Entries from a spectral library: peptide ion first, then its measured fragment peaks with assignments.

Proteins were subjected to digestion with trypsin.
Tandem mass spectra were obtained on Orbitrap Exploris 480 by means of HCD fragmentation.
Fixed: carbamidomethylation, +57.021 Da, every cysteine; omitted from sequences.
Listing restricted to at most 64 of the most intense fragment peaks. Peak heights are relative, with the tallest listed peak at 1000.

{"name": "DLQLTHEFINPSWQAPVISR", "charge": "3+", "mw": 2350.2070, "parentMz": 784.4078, "masses": [101.071, 120.081, 130.065, 136.076, 157.097, 159.092, 167.081, 169.133, 175.119, 185.092, 201.123, 212.103, 217.136, 229.117, 245.130, 262.151, 281.124, 286.180, 301.188, 315.143, 357.175, 375.236, 418.205, 470.252, 474.199, 478.754, 489.238, 499.229, 570.811, 571.358, 602.322, 642.394, 690.351, 715.410, 751.409, 752.426, 753.429, 770.452, 782.401, 786.443, 837.412, 846.411, 850.475, 855.433, 899.532, 956.529, 984.481, 997.530, 1028.574, 1043.561, 1094.604, 1097.565, 1099.600, 1140.615, 1170.651, 1183.617, 1209.615, 1211.605, 1241.679, 1323.675, 1324.658, 1377.681, 1378.680, 1395.692], "heights": [156, 154, 70, 97, 109, 780, 68, 96, 132, 137, 206, 84, 224, 89, 142, 95, 80, 123, 96, 106, 102, 71, 73, 67, 84, 68, 96, 125, 228, 1000, 117, 937, 80, 106, 296, 114, 133, 910, 141, 182, 247, 230, 94, 97, 153, 654, 402, 67, 200, 168, 341, 500, 311, 280, 223, 73, 64, 767, 251, 105, 67, 188, 190, 151], "assignment": ["Q immonium", "F immonium", "", "", "int. PS-CO", "W immonium", "int. PS-H2O", "", "y(1)", "int. PS", "a(2)", "int. NP", "", "b(2)", "", "y(2)", "", "y(5)^2", "", "int. WQ", "b(3)", "y(3)", "", "", "", "", "", "int. PSWQ", "y(10)^2", "y(5)", "", "y(6)", "b(6)-H2O", "", "", "", "y(7)-NH3", "y(7)", "", "", "b(7)", "b(14)-H2O^2", "", "", "", "y(8)", "b(8)", "", "", "y(9)", "", "b(9)", "", "y(10)", "", "a(10)", "", "b(10)", "", "", "", "b(12)-H2O", "b(12)-NH3", "b(12)"]}
Est. probability: 99%

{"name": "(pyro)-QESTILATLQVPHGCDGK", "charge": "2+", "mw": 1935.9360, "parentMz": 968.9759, "masses": [101.071, 120.081, 129.102, 136.075, 143.082, 157.097, 169.133, 175.118, 197.129, 204.134, 227.174, 242.150, 249.090, 257.127, 272.172, 393.141, 401.166, 411.150, 429.161, 479.198, 496.237, 514.253, 524.234, 536.216, 542.144, 542.245, 637.314, 642.214, 655.330, 668.808, 673.269, 698.358, 726.361, 752.324, 770.324, 809.406, 827.417, 861.414, 869.387, 905.461, 922.508, 923.480, 951.437, 959.954, 977.455, 979.445, 980.425, 997.449, 1110.527, 1150.624, 1151.586, 1155.584, 1167.620, 1209.511, 1211.583, 1264.620, 1265.621, 1279.581, 1282.619, 1336.627, 1395.708, 1508.792, 1509.816, 1734.845], "heights": [44, 70, 62, 57, 37, 38, 43, 48, 36, 132, 36, 47, 37, 39, 69, 148, 30, 447, 292, 33, 96, 168, 517, 149, 39, 589, 41, 29, 419, 29, 70, 83, 175, 67, 1000, 151, 120, 33, 241, 37, 136, 79, 39, 44, 127, 53, 96, 162, 215, 44, 29, 47, 63, 72, 452, 54, 55, 54, 448, 52, 324, 39, 33, 39], "assignment": ["Q immonium", "", "y(1)-H2O", "", "", "", "int. VP-CO", "", "int. VP", "y(2)", "int. IL", "int. LQ", "", "", "", "", "a(4)", "b(4)-H2O", "b(4)", "y(4)", "", "a(5)", "b(5)-H2O", "y(5)", "", "b(5)", "b(6)-H2O", "", "b(6)", "", "y(6)", "y(13)^2", "b(7)", "y(7)-H2O", "y(7)", "b(8)-H2O", "b(8)", "", "y(8)", "", "", "b(9)-NH3", "", "prec-H2O^2", "", "y(9)-H2O", "y(9)-NH3", "y(9)", "y(10)", "", "", "", "b(11)", "", "y(11)", "y(12)-H2O", "y(12)-H2O iso1", "", "y(12)", "", "y(13)", "y(14)", "", ""]}
Est. probability: 99%

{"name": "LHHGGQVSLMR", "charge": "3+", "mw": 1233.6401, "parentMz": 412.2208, "masses": [101.071, 102.055, 110.071, 120.080, 129.102, 130.086, 136.075, 142.122, 147.112, 162.090, 173.128, 175.118, 186.088, 187.143, 195.088, 197.128, 198.086, 201.123, 207.112, 209.140, 215.138, 216.097, 235.108, 241.129, 244.130, 251.150, 259.142, 260.142, 269.124, 274.187, 301.663, 306.158, 307.147, 315.658, 342.683, 358.208, 365.194, 380.169, 393.725, 402.281, 416.210, 419.244, 457.286, 461.231, 472.248, 478.765, 490.262, 492.754, 501.266, 506.274, 510.767, 519.265, 529.292, 561.294, 561.786, 564.256, 587.312, 605.345, 609.308, 618.357, 630.311, 671.356, 715.409, 770.396], "heights": [95, 55, 402, 398, 345, 85, 174, 54, 132, 108, 131, 230, 66, 74, 69, 42, 161, 71, 1000, 67, 63, 179, 120, 81, 45, 83, 64, 201, 170, 56, 62, 146, 49, 184, 109, 240, 61, 83, 65, 50, 64, 175, 46, 77, 45, 85, 55, 44, 113, 619, 107, 52, 60, 120, 63, 43, 157, 162, 46, 85, 244, 53, 750, 43], "assignment": ["Q immonium", "", "H immonium", "", "", "", "", "", "", "", "", "y(1)", "", "", "", "", "", "", "", "", "", "", "", "", "", "b(2)", "", "", "", "", "", "y(2)", "b(6)-NH3^2", "b(6)^2", "", "", "b(7)^2", "int. HGGQ", "", "", "", "y(3)", "", "", "", "", "", "y(9)^2", "", "y(4)", "", "", "", "", "", "", "", "y(5)", "", "", "b(6)", "", "", ""]}
Est. probability: 99%

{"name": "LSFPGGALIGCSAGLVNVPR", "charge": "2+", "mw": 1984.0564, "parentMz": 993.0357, "masses": [120.081, 169.133, 175.119, 201.123, 212.103, 229.129, 255.145, 272.171, 283.140, 300.167, 330.182, 368.229, 371.239, 396.224, 428.190, 430.209, 481.314, 485.283, 499.229, 509.308, 541.275, 543.294, 559.285, 566.330, 584.351, 602.333, 612.313, 622.392, 630.323, 647.376, 656.381, 697.430, 715.413, 725.397, 743.409, 746.448, 754.457, 810.442, 811.457, 819.443, 825.493, 828.497, 838.483, 856.493, 877.485, 884.429, 892.980, 912.527, 978.534, 1049.568, 1055.529, 1072.558, 1120.598, 1129.578, 1153.604, 1191.642, 1242.663, 1355.748, 1366.726, 1426.788, 1483.803, 1540.829, 1637.884, 1714.889], "heights": [273, 29, 32, 35, 46, 24, 43, 304, 174, 21, 91, 65, 66, 272, 39, 24, 44, 135, 120, 197, 19, 50, 27, 23, 121, 31, 146, 18, 83, 36, 47, 27, 33, 106, 94, 29, 135, 23, 23, 663, 75, 24, 55, 65, 24, 24, 166, 141, 46, 28, 19, 144, 43, 1000, 21, 41, 433, 254, 27, 63, 67, 105, 177, 22], "assignment": ["F immonium", "", "y(1)", "b(2)", "int. PGG", "", "y(2)-NH3", "y(2)", "int. PGGA", "", "b(3)-H2O", "", "y(3)", "int. PGGAL", "", "", "", "y(4)", "", "int. PGGALI", "b(6)-H2O", "", "b(6)", "", "y(5)", "a(7)", "b(7)-H2O", "", "b(7)", "", "", "y(6)", "a(8)", "b(8)-H2O", "b(8)", "", "y(7)", "y(17)-H2O^2", "", "y(17)^2", "y(8)", "a(9)", "b(9)-H2O", "b(9)", "", "", "y(18)^2", "y(9)", "", "", "b(11)-H2O", "y(10)", "", "y(11)", "", "", "y(12)", "y(13)", "", "y(14)", "y(15)", "y(16)", "y(17)", ""]}
Est. probability: 99%